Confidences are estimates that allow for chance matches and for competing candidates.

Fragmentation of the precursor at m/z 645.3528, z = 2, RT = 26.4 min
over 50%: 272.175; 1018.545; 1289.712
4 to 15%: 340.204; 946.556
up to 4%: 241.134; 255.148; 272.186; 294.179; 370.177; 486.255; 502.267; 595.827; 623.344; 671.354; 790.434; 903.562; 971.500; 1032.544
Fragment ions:
b(2)-NH3+ 241.134
y(2)-NH3+ 255.148
y(2)+ 272.175
b(3)-NH3+ 340.204
y(3)-NH3+ 370.177
y(6)+ 671.354
b(7)+ 790.434
b(9)+ 1018.545
y(9)+ 1032.544
precursor+ 1289.712
Shortlist:
1) TRVYVGNLDPR (good)
Formula: C56H92N18O17; Error: +1.8 ppm; Intensity explained: 93%; Bond coverage: 4 of 10; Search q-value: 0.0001; Order not fixed by the main ion series: T1-R2, V3-V5, G6-N7, L8-D9, P10-R11

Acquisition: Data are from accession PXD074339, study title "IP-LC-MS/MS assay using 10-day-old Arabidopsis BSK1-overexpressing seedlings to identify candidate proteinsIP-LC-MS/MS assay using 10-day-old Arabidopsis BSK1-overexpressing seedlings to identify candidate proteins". The biological material was derived from Arabidopsis thaliana. Enzyme used for proteolysis: trypsin. Acquisition: CID on timsTOF Pro.